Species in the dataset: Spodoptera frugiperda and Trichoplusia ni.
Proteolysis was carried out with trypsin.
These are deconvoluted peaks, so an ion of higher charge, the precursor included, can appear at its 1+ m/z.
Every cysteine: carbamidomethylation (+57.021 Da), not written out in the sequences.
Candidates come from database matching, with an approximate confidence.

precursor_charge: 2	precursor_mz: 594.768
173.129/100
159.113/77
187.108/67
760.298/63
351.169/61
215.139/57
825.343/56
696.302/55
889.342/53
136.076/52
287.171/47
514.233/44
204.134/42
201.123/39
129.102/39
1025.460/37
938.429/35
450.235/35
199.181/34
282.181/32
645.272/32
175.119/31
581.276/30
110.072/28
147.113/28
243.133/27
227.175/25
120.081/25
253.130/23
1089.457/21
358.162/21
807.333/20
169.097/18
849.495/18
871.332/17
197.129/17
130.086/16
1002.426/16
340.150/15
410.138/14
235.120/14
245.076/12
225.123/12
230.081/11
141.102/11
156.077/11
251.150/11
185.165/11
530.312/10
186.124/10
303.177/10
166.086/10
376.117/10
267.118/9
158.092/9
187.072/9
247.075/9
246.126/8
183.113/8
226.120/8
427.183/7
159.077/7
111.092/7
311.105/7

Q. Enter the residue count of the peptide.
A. Residues: 10.

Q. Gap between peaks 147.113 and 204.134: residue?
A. The peaks are 57.021 apart, matching glycine (G) with residue mass 57.021.

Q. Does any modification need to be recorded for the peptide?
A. Yes. The peptide carries the following: oxidation on M8.

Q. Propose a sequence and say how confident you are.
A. VSLEDMYM(ox)GK
Estimated confidence: 99%

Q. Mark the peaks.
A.
ion	m/z
y1	147.11
y2	204.13
y3	351.17
y4	514.23
y5	645.27
y6	760.30
y7	889.34
y8	1002.43
y9	1089.46
b2	187.11
y1-H2O	129.10
y1-NH3	130.09
y2-H2O	186.12
y3-CH4SO	287.17
y4-CH4SO	450.24
y5-CH4SO	581.28
y6-CH4SO	696.30
y7-CH4SO	825.34
y7-H2O	871.33
y8-CH4SO	938.43
y9-CH4SO	1025.46
b2-H2O	169.10
b3-H2O	282.18
a2	159.11
int(LED-H2O)	340.15
int(LED)	358.16
int(EDM)	376.12
int(DMY)	410.14
imm(Y)	136.08

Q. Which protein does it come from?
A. DnaJ homolog subfamily A member 2 (SFRICE015690.2, A0A2H1W8L9, Spodoptera frugiperda), residues 117 to 126.

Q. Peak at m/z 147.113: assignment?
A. m/z 147.113 is assigned as y1, that is, the last residue (K), charge 1+.

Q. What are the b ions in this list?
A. b2.